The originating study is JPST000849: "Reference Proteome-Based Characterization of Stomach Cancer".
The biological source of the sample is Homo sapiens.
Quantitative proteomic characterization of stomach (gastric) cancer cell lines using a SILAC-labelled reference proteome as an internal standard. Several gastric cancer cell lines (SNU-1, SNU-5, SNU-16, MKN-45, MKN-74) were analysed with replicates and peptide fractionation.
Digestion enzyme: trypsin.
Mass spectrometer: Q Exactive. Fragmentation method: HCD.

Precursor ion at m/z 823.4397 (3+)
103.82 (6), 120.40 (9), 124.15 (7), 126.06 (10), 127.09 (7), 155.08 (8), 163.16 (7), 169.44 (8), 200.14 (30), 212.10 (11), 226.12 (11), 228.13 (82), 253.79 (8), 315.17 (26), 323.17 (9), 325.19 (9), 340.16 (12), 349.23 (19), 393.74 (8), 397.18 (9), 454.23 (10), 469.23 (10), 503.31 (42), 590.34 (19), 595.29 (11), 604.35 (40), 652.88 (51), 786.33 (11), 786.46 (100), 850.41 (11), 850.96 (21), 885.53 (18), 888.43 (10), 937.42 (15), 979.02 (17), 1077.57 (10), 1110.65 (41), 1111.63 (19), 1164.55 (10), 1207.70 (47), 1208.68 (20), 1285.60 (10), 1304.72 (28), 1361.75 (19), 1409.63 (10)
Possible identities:
#1 NLSPTPASPNQGPPPQVPVSPGPPK(+8.01) - high, 99%
Chemical formula: C104[13C]6H174N28[15N]2O34
Theoretical neutral mass: 2467.2951 Da
Bond coverage: 12 of 24
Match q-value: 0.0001
From protein: Endoplasmic reticulum junction formation protein lunapark (LNPK, Q9C0E8)
Location: 175-199
Observed mass: 2467.297 Da
Annotated peaks:
- 127.09: internal-GP-CO
- 155.08: internal-GP
- 200.14: a2+
- 212.10: internal-PN
- 226.12: internal-PQ
- 228.13: b2+
- 315.17: b3+
- 323.17: internal-PPQ
- 325.19: internal-PQV
- 340.16: internal-PNQ
- 349.23: y3+
- 393.74: y8++
- 397.18: internal-PNQG
- 454.23: internal-PTPAS
- 503.31: y5+
- 590.34: y6+
- 595.29: internal-PASPNQ
- 604.35: y12++
- 652.88: y13++
- 786.46: y8+
- 850.96: y17++
- 885.53: y9+
- 1077.57: y22++
- 1110.65: y11+
- 1164.55: b12+
- 1207.70: y12+
- 1304.72: y13+
- 1361.75: y14+